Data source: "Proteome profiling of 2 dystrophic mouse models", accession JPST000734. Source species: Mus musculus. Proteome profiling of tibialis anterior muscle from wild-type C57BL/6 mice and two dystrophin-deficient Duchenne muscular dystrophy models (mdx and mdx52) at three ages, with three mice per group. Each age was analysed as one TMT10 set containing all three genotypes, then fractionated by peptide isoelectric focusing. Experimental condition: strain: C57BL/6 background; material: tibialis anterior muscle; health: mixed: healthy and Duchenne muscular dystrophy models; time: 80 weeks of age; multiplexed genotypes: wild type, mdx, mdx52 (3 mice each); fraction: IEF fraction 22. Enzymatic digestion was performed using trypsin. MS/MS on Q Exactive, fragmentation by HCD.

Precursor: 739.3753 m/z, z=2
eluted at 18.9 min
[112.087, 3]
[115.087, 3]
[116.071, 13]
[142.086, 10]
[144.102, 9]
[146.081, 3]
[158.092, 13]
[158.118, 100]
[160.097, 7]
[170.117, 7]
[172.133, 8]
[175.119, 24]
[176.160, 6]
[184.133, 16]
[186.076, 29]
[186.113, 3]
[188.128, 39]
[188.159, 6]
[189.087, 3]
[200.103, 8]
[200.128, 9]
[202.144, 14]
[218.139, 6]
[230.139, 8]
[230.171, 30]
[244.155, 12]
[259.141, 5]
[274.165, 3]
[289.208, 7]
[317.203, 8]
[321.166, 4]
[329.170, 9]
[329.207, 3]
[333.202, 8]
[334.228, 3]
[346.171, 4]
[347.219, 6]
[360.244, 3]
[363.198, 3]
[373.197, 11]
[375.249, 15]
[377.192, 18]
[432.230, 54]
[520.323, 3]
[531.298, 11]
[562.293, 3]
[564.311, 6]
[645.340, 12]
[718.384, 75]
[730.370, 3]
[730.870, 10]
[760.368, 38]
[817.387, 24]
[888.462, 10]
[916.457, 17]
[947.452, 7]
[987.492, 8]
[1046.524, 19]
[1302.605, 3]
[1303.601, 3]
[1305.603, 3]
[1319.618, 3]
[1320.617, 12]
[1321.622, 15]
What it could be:
1) [+229.1629]-SN[+0.9840]VNDGVAQSTR: almost certain, 99%
Molecular formula: C56[13C]4H101N18[15N]O24 | Calculated monoisotopic mass: 1476.7371 Da | Precursor error: -0.7 ppm | Explained intensity: 47% | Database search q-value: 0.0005 | Protein: Triosephosphate isomerase (Tpi1, P17751) | Species: Mus musculus | Precursor neutral mass: 1476.736 Da
Peak annotations: 112.09: imm(R-NH3); 158.09: y1-NH3; 175.12: y1; 189.09: int. ST; 200.10: int. AQ; 230.17: cleaved tag; 259.14: y2-NH3; 289.21: a1; 317.20: b1; 346.17: y3-NH3; 363.20: y3; 432.23: b2; 531.30: b3; 562.29: y5; 645.34: b4; 718.38: y7; 730.37: parent-H2O 2+; 730.87: parent-NH3 2+; 760.37: b5; 817.39: b6; 888.46: a7; 916.46: b7; 947.45: y9; 987.49: b8; 1046.52: y10